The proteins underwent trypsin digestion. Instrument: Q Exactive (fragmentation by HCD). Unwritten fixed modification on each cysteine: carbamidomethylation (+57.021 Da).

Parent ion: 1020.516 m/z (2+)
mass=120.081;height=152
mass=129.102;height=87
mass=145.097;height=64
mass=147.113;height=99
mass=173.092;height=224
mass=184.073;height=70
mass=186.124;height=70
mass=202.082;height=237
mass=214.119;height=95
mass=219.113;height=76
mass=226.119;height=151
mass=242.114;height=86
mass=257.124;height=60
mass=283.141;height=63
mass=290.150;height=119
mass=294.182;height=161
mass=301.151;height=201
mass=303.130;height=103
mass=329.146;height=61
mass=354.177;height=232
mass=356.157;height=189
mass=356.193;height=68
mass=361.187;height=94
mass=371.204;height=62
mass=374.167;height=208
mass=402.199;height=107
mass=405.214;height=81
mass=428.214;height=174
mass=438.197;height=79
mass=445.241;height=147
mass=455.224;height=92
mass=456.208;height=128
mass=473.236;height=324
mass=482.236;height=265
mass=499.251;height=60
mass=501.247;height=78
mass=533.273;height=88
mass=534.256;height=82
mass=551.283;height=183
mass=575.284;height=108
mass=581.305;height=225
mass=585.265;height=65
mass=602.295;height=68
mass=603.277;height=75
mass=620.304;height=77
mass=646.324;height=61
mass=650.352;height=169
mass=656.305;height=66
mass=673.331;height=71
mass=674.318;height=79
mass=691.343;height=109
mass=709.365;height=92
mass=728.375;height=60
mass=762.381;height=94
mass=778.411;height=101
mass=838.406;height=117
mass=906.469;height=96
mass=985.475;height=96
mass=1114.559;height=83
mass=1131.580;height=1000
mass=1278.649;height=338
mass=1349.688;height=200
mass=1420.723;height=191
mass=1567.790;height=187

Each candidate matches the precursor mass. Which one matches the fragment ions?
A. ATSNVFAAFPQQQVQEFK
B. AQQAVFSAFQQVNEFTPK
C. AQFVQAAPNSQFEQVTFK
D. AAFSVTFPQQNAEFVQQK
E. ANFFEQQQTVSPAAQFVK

A

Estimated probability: 99%
Interpreted peaks: [(147.113, "y1"), (294.182, "y2"), (551.283, "y4"), (650.352, "y5"), (778.411, "y6"), (906.469, "y7"), (1131.580, "y9"), (1278.649, "y10"), (1349.688, "y11"), (1420.723, "y12"), (1567.790, "y13"), (173.092, "b2"), (374.167, "b4"), (473.236, "b5"), (620.304, "b6"), (691.343, "b7"), (762.381, "b8"), (129.102, "y1-H2O"), (405.214, "y3-H2O"), (533.273, "y4-H2O"), (534.256, "y4-NH3"), (1114.559, "y9-NH3"), (242.114, "b3-H2O"), (356.157, "b4-H2O"), (455.224, "b5-H2O"), (456.208, "b5-NH3"), (602.295, "b6-H2O"), (603.277, "b6-NH3"), (673.331, "b7-H2O"), (674.318, "b7-NH3"), (145.097, "a2"), (445.241, "a5"), (184.073, "int(SN-H2O)"), (186.124, "int(NV-CO)"), (202.082, "int(SN)"), (214.119, "int(NV)"), (219.113, "int(FA)"), (226.119, "int(PQ)"), (257.124, "int(QQ)"), (283.141, "int(SNV-H2O)"), (290.150, "int(FAA)"), (301.151, "int(SNV)"), (303.130, "int(TSN)"), (354.177, "int(PQQ)"), (356.193, "int(QQV)"), (361.187, "int(NVF)"), (402.199, "int(TSNV)"), (482.236, "int(PQQQ)"), (501.247, "int(FPQQ)"), (581.305, "int(PQQQV)"), (709.365, "int(PQQQVQ)"), (120.081, "imm F")]